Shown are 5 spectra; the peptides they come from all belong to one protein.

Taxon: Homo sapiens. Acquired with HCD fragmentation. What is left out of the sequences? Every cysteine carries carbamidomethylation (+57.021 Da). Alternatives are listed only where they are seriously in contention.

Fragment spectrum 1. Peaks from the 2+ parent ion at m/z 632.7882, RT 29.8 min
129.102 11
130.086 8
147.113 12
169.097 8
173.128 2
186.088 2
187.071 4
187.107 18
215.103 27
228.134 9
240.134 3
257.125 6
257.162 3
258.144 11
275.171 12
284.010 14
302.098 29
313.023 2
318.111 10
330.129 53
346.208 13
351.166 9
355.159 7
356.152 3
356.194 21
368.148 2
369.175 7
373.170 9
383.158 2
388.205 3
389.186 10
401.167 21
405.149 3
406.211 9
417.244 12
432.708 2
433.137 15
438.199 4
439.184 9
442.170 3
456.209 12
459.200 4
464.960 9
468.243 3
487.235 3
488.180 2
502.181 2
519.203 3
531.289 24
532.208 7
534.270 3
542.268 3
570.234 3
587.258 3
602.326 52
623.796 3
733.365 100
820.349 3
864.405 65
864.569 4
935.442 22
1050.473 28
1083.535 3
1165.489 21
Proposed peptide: VDDAMMANAAQK
Confidence: 99%
Peak identities: 129.102 y1-H2O+, 130.086 y1-NH3+, 147.113 y1+, 186.088 internal AN, 187.071 internal DA, 187.107 a2+, 215.103 b2+, 257.125 internal ANA, 257.162 y2-H2O+, 258.144 y2-NH3+, 275.171 y2+, 302.098 internal DDA, 318.111 internal DAM, 330.129 b3+, 346.208 y3+, 373.170 a4+, 383.158 b4-H2O+, 401.167 b4+, 417.244 y4+, 432.708 y8++, 433.137 internal DDAM, 531.289 y5+, 532.208 b5+, 602.326 y6+, 733.365 y7+, 864.405 y8+, 935.442 y9+, 1050.473 y10+, 1165.489 y11+

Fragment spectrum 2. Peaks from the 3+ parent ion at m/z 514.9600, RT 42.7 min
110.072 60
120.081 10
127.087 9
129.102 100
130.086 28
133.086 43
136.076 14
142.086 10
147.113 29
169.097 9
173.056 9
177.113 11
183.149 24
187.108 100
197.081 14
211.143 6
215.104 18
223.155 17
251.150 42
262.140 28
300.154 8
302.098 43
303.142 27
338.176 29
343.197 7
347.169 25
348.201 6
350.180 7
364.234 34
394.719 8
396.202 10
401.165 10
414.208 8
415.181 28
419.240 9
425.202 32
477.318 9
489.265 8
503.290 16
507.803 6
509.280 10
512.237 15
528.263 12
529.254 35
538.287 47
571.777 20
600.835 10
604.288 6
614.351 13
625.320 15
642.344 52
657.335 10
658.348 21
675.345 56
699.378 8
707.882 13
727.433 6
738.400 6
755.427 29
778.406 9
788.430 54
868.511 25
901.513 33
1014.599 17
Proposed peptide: KVDGEIILHLYDK
Confidence: 90%
Peak identities: 110.072 immonium H, 129.102 y1-H2O+, 130.086 y1-NH3+, 136.076 immonium Y, 147.113 y1+, 173.056 internal DG, 187.108 internal VD-CO, 211.143 b2-NH3+, 215.104 internal VD, 223.155 internal LH-CO, 251.150 internal LH, 262.140 y2+, 300.154 internal GEI, 302.098 internal DGE, 338.176 y5++, 343.197 b3+, 364.234 internal ILH, 394.719 y6++, 401.165 internal VDGE, 415.181 internal DGEI, 425.202 y3+, 477.318 internal IILH, 503.290 b9++, 507.803 y8++, 509.280 prec-NH3+++, 512.237 b5-NH3+, 538.287 y4+, 600.835 y10++, 614.351 a6+, 625.320 b6-NH3+, 642.344 b6+, 657.335 y5-H2O+, 658.348 y11++, 675.345 y5+, 707.882 y12++, 727.433 a7+, 738.400 b7-NH3+, 755.427 b7+, 788.430 y6+, 868.511 b8+, 901.513 y7+, 1014.599 y8+

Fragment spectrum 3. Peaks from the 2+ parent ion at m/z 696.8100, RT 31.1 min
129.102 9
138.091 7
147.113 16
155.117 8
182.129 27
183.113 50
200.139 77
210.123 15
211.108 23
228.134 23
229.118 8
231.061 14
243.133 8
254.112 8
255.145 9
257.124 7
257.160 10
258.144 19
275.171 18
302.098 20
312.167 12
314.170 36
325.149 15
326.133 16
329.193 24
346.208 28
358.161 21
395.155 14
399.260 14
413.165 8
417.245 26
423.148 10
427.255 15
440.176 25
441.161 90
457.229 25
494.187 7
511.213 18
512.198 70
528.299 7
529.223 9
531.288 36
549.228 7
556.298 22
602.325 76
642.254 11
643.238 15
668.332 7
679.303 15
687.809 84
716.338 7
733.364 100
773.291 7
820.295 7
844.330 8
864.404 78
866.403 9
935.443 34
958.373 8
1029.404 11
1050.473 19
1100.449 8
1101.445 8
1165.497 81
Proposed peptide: QVDDAMMANAAQK
Confidence: 90%
Peak identities: 129.102 y1-H2O+, 147.113 y1+, 200.139 a2+, 210.123 b2-H2O+, 211.108 b2-NH3+, 228.134 b2+, 231.061 internal DD, 257.124 internal ANA, 257.160 y2-H2O+, 258.144 y2-NH3+, 275.171 y2+, 302.098 internal DDA, 325.149 b3-H2O+, 326.133 b3-NH3+, 346.208 y3+, 417.245 y4+, 440.176 b4-H2O+, 441.161 b4-NH3+, 511.213 b5-H2O+, 512.198 b5-NH3+, 529.223 b5+, 531.288 y5+, 602.325 y6+, 642.254 b6-H2O+, 643.238 b6-NH3+, 687.809 prec-H2O++, 716.338 y7-NH3+, 733.364 y7+, 773.291 b7-H2O+, 844.330 b8-H2O+, 864.404 y8+, 935.443 y9+, 958.373 b9-H2O+, 1029.404 b10-H2O+, 1050.473 y10+, 1100.449 b11-H2O+, 1101.445 b11-H2O+ isotope, 1165.497 y11+

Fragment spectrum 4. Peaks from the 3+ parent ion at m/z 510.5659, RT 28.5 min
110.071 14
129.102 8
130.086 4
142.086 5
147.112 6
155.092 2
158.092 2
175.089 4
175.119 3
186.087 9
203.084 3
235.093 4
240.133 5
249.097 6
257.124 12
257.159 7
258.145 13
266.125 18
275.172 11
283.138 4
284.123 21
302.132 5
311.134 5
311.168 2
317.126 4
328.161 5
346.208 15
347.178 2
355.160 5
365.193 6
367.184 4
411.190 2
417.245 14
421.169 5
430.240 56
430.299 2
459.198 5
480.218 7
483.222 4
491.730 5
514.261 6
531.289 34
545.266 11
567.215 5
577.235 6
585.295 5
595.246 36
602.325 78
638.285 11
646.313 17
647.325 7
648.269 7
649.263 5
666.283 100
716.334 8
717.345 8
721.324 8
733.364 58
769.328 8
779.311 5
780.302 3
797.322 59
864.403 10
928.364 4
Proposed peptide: HQVDDAMMANAAQK
Confidence: 99%
Peak identities: 110.071 immonium H, 129.102 y1-H2O+, 130.086 y1-NH3+, 147.112 y1+, 158.092 internal AN-CO, 175.089 internal AM-CO, 186.087 internal AN, 203.084 internal AM, 249.097 b2-NH3+, 257.124 internal ANA, 257.159 y2-H2O+, 258.145 y2-NH3+, 266.125 b2+, 275.172 y2+, 317.126 internal MAN, 328.161 internal ANAA, 346.208 y3+, 347.178 b3-H2O+, 365.193 b3+, 367.184 y7++, 417.245 y4+, 480.218 b4+, 514.261 y5-NH3+, 531.289 y5+, 577.235 b5-H2O+, 585.295 y6-NH3+, 595.246 b5+, 602.325 y6+, 638.285 a6+, 648.269 b6-H2O+, 649.263 b6-NH3+, 666.283 b6+, 716.334 y7-NH3+, 733.364 y7+, 769.328 a7+, 779.311 b7-H2O+, 780.302 b7-NH3+, 797.322 b7+, 864.403 y8+, 928.364 b8+

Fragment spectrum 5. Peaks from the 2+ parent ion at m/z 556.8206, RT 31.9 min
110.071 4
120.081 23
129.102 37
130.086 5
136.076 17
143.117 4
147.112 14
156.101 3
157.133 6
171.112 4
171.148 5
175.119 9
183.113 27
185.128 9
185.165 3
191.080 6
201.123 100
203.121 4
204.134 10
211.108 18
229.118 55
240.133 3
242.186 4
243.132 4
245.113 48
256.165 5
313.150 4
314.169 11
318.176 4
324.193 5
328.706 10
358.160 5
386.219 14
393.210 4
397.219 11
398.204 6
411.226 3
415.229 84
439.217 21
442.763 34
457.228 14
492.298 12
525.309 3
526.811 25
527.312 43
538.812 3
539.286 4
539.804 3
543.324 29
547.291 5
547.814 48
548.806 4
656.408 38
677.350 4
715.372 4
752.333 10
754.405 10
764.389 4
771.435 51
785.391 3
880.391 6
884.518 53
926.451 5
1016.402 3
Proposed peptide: EVLDLKPNGK
Confidence: 99%
Peak identities: 129.102 y1-H2O+, 130.086 y1-NH3+, 147.112 y1+, 201.123 a2+, 204.134 y2+, 211.108 b2-H2O+, 229.118 b2+, 242.186 internal LK, 318.176 y3+, 324.193 b3-H2O+, 328.706 y6++, 386.219 y7++, 397.219 y4-H2O+, 398.204 y4-NH3+, 415.229 y4+, 439.217 b4-H2O+, 442.763 y8++, 457.228 b4+, 492.298 y9++, 543.324 y5+, 547.814 prec-H2O++, 656.408 y6+, 754.405 y7-NH3+, 771.435 y7+, 884.518 y8+

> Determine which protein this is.
Asparagine synthetase [glutamine-hydrolyzing] (ASNS, P08243).

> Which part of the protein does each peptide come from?
KVDGEIILHLYDK (95-107), EVLDLKPNGK (186-195), HQVDDAMMANAAQK (491-504), QVDDAMMANAAQK (492-504), VDDAMMANAAQK (493-504).

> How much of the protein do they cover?
7% coverage, from 37 of 561 residues.